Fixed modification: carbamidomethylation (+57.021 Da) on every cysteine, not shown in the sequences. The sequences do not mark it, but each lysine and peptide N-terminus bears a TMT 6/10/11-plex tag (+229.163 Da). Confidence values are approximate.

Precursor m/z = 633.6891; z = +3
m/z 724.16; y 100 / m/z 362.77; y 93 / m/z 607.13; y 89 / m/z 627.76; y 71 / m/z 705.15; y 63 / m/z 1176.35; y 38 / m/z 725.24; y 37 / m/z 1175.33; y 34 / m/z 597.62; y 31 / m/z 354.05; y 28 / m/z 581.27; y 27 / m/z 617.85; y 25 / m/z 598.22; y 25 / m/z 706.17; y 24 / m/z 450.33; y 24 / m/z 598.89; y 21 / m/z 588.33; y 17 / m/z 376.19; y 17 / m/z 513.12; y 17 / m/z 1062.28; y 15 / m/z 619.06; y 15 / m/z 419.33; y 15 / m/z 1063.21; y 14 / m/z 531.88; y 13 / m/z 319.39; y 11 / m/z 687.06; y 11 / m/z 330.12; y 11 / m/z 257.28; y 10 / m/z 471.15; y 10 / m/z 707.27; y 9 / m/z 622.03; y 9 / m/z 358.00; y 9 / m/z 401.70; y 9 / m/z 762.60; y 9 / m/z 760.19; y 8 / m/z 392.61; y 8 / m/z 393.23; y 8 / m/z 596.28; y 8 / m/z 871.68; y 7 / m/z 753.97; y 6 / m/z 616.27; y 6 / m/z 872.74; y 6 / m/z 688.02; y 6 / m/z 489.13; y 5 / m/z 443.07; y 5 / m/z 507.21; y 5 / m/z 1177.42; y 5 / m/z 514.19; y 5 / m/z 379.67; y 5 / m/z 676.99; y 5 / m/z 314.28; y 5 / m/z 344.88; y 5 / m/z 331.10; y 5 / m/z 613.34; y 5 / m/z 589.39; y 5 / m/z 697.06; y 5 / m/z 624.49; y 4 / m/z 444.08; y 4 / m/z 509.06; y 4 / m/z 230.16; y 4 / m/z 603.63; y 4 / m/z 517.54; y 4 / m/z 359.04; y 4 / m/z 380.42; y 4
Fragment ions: y1 +K (376.19) | y2 +H (513.12) | y2^2 (257.28) | y4 +PN (724.16) | y4^2 (362.77) | y5^2 +I (419.33) | y8^2 +PPY (597.62) | b3 +YGG (507.21) | b5 +PT (705.15) | b6^2 +P (401.70) | b7^2 +P (450.33) | b8 +Y (1062.28) | b8^2 (531.88) | b9 +I (1175.33) | b9^2 (588.33) | b12^2 +PNH (762.60) | y1-H2O (358.00) | b3-H2O (489.13) | b5-H2O (687.06) | b6-H2O^2 (392.61) | y2 M+1 (514.19) | b5-H2O M+1 (688.02) | b5 M+1 (706.17)
Best candidate: YGGPTPPYIPNHK (99%)
PTMs: only the fixed ones
Theoretical neutral mass: 1898.0456 Da
Mass error: -0.1 ppm
Bonds covered: 8 of 12
Protein: N-terminal EF-hand calcium-binding protein 2 (Necab2, Q91ZP9)
Position in protein: 217-229
Protein's organism: Mus musculus
Observed mass: 1898.045 Da
Residues the ladder does not order: Y1-G3, P4-T5, P10-N11

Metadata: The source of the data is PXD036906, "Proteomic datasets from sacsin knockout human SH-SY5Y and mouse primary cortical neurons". The sample was taken from Mus musculus. Protease for the digest: trypsin. Spectra were acquired by CID fragmentation. The fragment scans are low resolution (about ±0.5 m/z).